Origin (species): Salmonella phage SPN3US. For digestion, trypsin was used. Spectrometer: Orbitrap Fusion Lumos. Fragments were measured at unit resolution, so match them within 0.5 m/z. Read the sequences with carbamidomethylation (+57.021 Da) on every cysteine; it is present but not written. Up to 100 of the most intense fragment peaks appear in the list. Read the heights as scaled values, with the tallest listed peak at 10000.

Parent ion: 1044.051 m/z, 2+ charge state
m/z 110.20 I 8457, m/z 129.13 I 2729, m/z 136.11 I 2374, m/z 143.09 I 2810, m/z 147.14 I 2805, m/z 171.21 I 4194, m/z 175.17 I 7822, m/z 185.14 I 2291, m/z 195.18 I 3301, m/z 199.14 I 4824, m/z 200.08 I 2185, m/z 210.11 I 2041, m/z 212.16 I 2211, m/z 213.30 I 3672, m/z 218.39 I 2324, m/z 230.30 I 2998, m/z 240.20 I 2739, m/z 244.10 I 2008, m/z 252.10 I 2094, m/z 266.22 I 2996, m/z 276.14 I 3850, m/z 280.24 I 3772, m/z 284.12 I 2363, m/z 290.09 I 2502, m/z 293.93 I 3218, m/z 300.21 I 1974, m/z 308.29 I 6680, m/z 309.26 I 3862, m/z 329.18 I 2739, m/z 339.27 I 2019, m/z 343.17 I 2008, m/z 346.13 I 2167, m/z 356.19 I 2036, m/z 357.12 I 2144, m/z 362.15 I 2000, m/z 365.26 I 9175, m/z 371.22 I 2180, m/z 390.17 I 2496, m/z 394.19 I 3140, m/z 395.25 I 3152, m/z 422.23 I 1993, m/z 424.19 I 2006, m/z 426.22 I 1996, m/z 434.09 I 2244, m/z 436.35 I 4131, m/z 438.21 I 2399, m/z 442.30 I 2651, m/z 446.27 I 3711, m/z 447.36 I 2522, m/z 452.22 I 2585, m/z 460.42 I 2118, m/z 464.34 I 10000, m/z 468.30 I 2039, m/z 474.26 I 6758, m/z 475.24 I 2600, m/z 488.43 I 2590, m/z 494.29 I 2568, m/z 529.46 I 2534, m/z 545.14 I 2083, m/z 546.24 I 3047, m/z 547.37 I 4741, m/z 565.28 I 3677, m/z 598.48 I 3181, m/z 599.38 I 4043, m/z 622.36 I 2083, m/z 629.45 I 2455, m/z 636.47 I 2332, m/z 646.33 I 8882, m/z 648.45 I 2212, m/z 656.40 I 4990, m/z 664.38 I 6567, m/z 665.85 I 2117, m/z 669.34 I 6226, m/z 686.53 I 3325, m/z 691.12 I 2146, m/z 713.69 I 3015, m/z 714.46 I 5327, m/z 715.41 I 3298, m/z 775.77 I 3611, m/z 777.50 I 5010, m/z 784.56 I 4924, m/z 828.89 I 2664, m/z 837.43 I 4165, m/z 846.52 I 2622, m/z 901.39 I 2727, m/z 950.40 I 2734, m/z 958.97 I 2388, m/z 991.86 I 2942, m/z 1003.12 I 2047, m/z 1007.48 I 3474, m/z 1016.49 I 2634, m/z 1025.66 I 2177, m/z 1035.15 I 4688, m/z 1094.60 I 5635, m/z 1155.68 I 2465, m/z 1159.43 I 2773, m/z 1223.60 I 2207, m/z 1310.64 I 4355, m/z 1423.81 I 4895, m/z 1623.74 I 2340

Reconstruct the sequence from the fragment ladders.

With m/z 1044.051 and charge 2+, the precursor has a neutral mass of 2086.087 Da.

y series, C-terminal end first, starting from the mass of water plus a proton (19.018):
y1 175.17: +156.15 = R
y 622.36: +447.19 = a gap of unknown composition
y 837.43: +215.07 = a gap that may be K/Q + S, or N + T (this step gives no order)
y 950.40: +112.97 = L/I
y 1007.48: +57.08 = G
y 1094.60: +87.12 = S
y 1223.60: +129.00 = E
y 1310.64: +87.04 = S
y 1423.81: +113.17 = L/I
y 1623.74: +199.93 = a gap that may be A + E, or L/I + S, or T + V (this step gives no order)
From the last y ion to the intact peptide (MH+): 463.35 = a gap of unknown composition

From the N-terminus, the b series, with one proton (1.007) as its origin:
b2 171.21: +170.20 = a gap that may be A + V, or G + L/I (this step gives no order)
b3 308.29: +137.08 = H
b4 365.26: +56.97 = G
b5 464.34: +99.08 = V
b6 565.28: +100.94 = T
b7 664.38: +99.10 = V
b8 777.50: +113.12 = L/I

What the steps support is <170.20>HGVTVLSESGL<215.07><447.19>R; they leave the rest open. Read L as L or I.

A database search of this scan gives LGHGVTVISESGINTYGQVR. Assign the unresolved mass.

Gap 170.20 -> LG (170.106)
Gap 215.07 -> NT (215.091)
Gap 447.19 -> YGQV (447.212)
Whole peptide: calculated 2086.081 Da, measured 2086.087.

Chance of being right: 99%
What each peak is:
m/z 175.17: y1
m/z 622.36: y5
m/z 837.43: y7
m/z 950.40: y8
m/z 1007.48: y9
m/z 1094.60: y10
m/z 1223.60: y11
m/z 1310.64: y12
m/z 1423.81: y13
m/z 1623.74: y15
m/z 958.97: y18^2+
m/z 171.21: b2
m/z 308.29: b3
m/z 365.26: b4
m/z 464.34: b5
m/z 565.28: b6
m/z 664.38: b7
m/z 777.50: b8
m/z 442.30: y4-17
m/z 446.27: b5-18
m/z 547.37: b6-18
m/z 646.33: b7-18
m/z 846.52: b9-18
m/z 143.09: a2
m/z 280.24: a3
m/z 436.35: a5
m/z 636.47: a7
m/z 1035.15: p-18^2+
m/z 110.20: immonium H
m/z 136.11: immonium Y